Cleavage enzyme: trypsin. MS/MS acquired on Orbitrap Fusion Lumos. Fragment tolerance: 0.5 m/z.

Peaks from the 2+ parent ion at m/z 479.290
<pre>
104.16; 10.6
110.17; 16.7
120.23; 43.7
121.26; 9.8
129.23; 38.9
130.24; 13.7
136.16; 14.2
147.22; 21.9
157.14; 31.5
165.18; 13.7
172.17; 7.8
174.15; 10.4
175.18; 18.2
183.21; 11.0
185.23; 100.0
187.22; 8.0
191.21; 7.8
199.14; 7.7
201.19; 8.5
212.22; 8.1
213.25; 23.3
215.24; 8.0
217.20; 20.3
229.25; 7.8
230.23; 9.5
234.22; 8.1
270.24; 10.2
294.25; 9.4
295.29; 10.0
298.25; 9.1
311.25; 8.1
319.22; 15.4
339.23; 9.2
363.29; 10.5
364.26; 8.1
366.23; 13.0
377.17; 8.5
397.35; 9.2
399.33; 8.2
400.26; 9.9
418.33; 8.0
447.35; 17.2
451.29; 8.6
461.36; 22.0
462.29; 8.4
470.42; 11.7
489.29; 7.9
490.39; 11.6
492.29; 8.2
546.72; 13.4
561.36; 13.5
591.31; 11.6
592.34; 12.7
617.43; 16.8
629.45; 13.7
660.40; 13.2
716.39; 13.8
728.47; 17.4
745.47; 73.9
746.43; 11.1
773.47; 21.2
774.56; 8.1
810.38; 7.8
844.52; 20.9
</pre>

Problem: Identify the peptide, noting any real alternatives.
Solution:
1) LVGAGLGATAK | secure, 99%

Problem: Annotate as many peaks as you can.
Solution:
147.22  y1
319.22  y3
447.35  y5
617.43  y7
745.47  y9
844.52  y10
213.25  b2
270.24  b3
129.23  y1-H2O
201.19  y2-NH3
215.24  y5-H2O 2+
728.47  y9-NH3
185.23  a2
470.42  p-H2O 2+
746.43  y9 13C

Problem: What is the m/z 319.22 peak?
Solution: That's y3 at m/z 319.22, in other words the last 3 residues (TAK), charge 1+.

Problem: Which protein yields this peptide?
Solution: Uncharacterized protein (SPN3US_0094, G5DEI7), residues 92 to 102.